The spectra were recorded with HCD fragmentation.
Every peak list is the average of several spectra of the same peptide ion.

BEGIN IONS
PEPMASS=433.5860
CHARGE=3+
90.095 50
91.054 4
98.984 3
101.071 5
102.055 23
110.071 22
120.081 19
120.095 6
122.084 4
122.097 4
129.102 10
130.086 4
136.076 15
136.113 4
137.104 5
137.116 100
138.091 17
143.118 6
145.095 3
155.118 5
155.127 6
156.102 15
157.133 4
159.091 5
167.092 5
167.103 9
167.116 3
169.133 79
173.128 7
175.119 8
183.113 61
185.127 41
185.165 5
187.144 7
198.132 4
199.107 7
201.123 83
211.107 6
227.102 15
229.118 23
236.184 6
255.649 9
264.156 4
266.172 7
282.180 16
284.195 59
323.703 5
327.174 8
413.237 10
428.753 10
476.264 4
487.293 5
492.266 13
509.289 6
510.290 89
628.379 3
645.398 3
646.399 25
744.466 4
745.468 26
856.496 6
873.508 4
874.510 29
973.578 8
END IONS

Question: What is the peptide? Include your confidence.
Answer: EVPVEVK(+8)PEVR(+10)
Probability correct: 0.99

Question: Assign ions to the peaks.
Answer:
510.290 y4+
201.123 a2+
284.195 y2+
185.127 y1+
874.510 y7+
745.468 y6+
646.399 y5+
229.118 b2+
102.055 a1+
227.102 int PE
428.753 y7-H2O++
413.237 y3+
255.649 y4++
973.578 y8+
199.107 int PE-CO
236.184 int VK(+8)
211.107 b2-H2O+
856.496 y7-H2O+
323.703 y5++
487.293 y8++
167.116 y1-H2O+

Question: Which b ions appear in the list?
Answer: b2.

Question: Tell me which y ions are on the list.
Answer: y1, y2, y3, y4, y5, y6, y7 and y8.

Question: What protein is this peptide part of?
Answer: Autonomous glycyl radical cofactor (grcA, P68066), residues 56 to 66.

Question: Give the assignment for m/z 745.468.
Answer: What appears at m/z 745.468 is y6+, namely the last 6 residues (VKPEVR), charge 1+.